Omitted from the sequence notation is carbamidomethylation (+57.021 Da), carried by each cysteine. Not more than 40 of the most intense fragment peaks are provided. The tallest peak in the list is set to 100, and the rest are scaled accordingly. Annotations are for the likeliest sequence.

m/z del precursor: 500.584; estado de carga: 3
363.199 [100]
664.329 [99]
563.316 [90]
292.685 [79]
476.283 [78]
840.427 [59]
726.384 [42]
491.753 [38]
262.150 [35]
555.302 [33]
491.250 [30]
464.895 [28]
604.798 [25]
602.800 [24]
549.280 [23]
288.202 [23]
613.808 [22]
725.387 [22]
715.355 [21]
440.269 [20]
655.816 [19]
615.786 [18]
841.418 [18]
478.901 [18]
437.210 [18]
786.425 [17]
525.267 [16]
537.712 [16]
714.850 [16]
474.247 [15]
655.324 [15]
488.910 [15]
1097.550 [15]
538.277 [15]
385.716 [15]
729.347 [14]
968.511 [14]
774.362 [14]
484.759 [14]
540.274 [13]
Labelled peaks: 262.150 -> y2, 363.199 -> y3, 476.283 -> y4, 563.316 -> y5, 726.384 -> y6, 840.427 -> y7, 968.511 -> y8, 484.759 -> y8^2, 1097.550 -> y9, 549.280 -> y9^2, 613.808 -> y10^2, 664.329 -> y11^2, 714.850 -> y12^2, 774.362 -> b7, 540.274 -> y9-18^2, 604.798 -> y10-18^2, 655.324 -> y11-18^2, 655.816 -> y11-17^2, 715.355 -> y12^2 isotope
Likeliest peptide: ATTEEKNYSITSR (99%)
Formula: C62H102N18O25; Calculated monoisotopic mass: 1498.7264 Da; Matched intensity: 59%; Bond coverage: 11 of 12; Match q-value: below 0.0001

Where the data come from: The analysed material came from Myxococcus xanthus DK 1622. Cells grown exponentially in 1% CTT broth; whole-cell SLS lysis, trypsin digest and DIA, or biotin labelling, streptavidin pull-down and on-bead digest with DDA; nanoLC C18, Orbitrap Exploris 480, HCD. Sample conditions: strain: DK1622 background; material: cells. Proteolysis was carried out with trypsin. Spectra were acquired by HCD fragmentation; the instrument was Orbitrap Exploris 480.